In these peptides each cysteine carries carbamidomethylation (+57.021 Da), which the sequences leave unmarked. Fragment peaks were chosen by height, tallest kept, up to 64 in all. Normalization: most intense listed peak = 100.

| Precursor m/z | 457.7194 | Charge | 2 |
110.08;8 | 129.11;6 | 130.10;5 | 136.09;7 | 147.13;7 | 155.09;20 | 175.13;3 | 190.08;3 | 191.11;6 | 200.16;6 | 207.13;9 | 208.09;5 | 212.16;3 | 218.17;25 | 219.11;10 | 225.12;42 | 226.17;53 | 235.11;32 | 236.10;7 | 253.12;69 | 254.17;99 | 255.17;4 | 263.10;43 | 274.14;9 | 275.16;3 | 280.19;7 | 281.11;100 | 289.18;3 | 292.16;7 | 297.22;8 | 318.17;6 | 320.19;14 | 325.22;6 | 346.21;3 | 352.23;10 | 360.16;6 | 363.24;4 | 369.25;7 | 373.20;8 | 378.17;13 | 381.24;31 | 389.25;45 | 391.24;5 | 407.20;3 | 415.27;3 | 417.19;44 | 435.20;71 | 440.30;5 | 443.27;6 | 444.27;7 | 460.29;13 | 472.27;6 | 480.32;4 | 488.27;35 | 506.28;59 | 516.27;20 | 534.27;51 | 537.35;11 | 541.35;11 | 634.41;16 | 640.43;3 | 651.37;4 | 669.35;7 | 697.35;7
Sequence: [+27.9949]-DHPGVYAK
Reliability: very likely, 85%
Alternatives: something unlisted [long shot, 15%]
Calculated monoisotopic mass: 913.4294 Da
Error: -5.6 ppm
Cleavages seen: 6 of 7
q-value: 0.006
Precursor neutral mass: 913.424 Da
Fragment assignments: 110.08 = imm(H) | 129.11 = y1-H2O+ | 136.09 = imm(Y) | 147.13 = y1+ | 200.16 = y2-H2O+ | 218.17 = y2+ | 253.12 = a2+ | 263.10 = b2-H2O+ | 281.11 = b2+ | 360.16 = b3-H2O+ | 363.24 = y3-H2O+ | 378.17 = b3+ | 381.24 = y3+ | 407.20 = a4+ | 417.19 = b4-H2O+ | 435.20 = b4+ | 480.32 = y4+ | 516.27 = b5-H2O+ | 534.27 = b5+ | 537.35 = y5+ | 634.41 = y6+ | 669.35 = a6+ | 697.35 = b6+

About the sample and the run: Species of origin: Sparus aurata. Sample conditions: material: liver (pool of three fish); time: t2 (end of 4-week cold maintenance at 11 °C); medium: experimental feed formulation; setting: recirculating aquaculture system tanks; extract: urea/thiourea/CHAPS protein extract, filter-aided tryptic digest. Protease: trypsin. Spectra from Q-Tof Ultima. Low-resolution MS/MS; allow 0.5 m/z on fragment masses.